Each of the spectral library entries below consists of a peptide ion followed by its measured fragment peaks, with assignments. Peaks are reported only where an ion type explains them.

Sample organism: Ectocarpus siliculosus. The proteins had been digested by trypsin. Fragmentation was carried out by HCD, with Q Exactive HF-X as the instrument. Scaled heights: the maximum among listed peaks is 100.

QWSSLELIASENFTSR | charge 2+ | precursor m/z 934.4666
159.092,13.3% "immonium W";
175.120,19.1% "y1+";
201.123,12.7% "int. SL";
243.134,10.6% "int. LE";
244.091,13.7% "int. EN";
287.151,31.9% "a2+";
297.131,12.4% "b2-H2O+";
298.116,13.4% "b2-NH3+";
315.145,25.1% "b2+";
585.265,14.7% "b5-NH3+";
624.313,15.2% "y5+";
713.327,13.0% "b6-H2O+";
714.306,20.8% "b6-NH3+";
753.356,11.0% "y6+";
840.384,48.0% "y7+";
911.422,100.0% "y8+";
925.458,45.5% "precursor-H2O++";
1024.506,63.4% "y9+";
1137.590,42.7% "y10+";
1266.632,49.6% "y11+";
1379.726,12.8% "y12+";
1466.753,15.9% "y13+";
1553.781,45.7% "y14+"
Match confidence: 99%

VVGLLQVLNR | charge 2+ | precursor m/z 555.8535
84.045,2.8% "immonium Q-NH3";
86.097,45.9% "immonium L/I";
101.072,2.7% "immonium Q";
129.103,10.7% "int. VG-CO";
143.118,7.1% "int. GL-CO";
157.097,2.7% "int. VG";
171.114,6.2% "int. GL";
171.149,100.0% "a2+";
175.119,12.9% "y1+";
199.144,37.0% "b2+";
227.177,2.7% "int. LL";
242.150,4.8% "int. LQ";
256.166,36.9% "b3+";
270.181,9.1% "int. VGL";
289.162,7.8% "y2+";
341.255,12.0% "a4+";
369.251,6.1% "b4+";
383.266,5.6% "int. VGLL";
402.248,10.3% "y3+";
501.315,15.6% "y4+";
612.349,4.3% "y5-NH3+";
629.373,33.3% "y5+";
742.457,38.6% "y6+";
855.543,6.1% "y7+";
895.543,3.4% "y8-NH3+";
912.563,76.1% "y8+";
1011.631,5.2% "y9+"
Match confidence: 99%